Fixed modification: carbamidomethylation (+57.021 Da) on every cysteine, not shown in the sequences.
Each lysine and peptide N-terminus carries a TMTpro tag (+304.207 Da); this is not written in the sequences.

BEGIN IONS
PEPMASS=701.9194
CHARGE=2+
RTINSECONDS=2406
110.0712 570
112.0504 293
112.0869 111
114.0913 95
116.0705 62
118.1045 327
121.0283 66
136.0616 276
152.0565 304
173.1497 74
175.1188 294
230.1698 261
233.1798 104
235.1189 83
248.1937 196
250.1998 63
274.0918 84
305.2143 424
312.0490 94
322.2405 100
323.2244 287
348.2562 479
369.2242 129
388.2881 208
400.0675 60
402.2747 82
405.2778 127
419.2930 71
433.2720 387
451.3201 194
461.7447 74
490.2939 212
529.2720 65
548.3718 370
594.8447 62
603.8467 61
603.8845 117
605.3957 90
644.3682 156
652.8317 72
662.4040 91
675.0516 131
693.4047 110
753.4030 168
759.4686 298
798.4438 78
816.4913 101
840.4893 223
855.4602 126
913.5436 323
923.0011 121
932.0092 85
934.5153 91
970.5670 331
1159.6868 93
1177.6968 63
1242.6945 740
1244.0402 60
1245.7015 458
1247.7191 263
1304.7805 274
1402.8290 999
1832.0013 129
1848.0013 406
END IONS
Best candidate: QGPGPGGPK
Confidence: very high
Next best: nothing close
Modifications: only the fixed ones | Formula: C50[13C]14H105N13[15N]4O17 | Error: +1.2 ppm | Matched intensity: 34% | Bond coverage: 7 of 8 | Source protein: Splicing factor proline and glutamine rich (Sfpq, A0ABZ3NND6) | Residues whose order the peaks leave open: P5-G6
Interpreted peaks:
* 305.2143 = cleaved tag
* 405.2778 = a1
* 433.2720 = b1
* 451.3201 = y1
* 490.2939 = b2
* 548.3718 = y2
* 605.3957 = y3
* 644.3682 = b4
* 693.4047 = precursor-NH3 2+
* 759.4686 = y5
* 798.4438 = b6
* 816.4913 = y6
* 855.4602 = b7
* 913.5436 = y7
* 934.5153 = b8-H2O
* 970.5670 = y8
* 1402.8290 = precursor

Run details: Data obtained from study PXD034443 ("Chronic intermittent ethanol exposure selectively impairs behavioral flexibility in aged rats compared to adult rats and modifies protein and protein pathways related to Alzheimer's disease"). This sample is of Rattus norvegicus origin. Experimental condition: material: hippocampus; time: aged (70 weeks old at start); extract: phosphopeptide enrichment; tmt mix: ethanol gavage and water gavage rats; fraction: 4. The proteins had been digested by trypsin. Instrument = Q Exactive HF.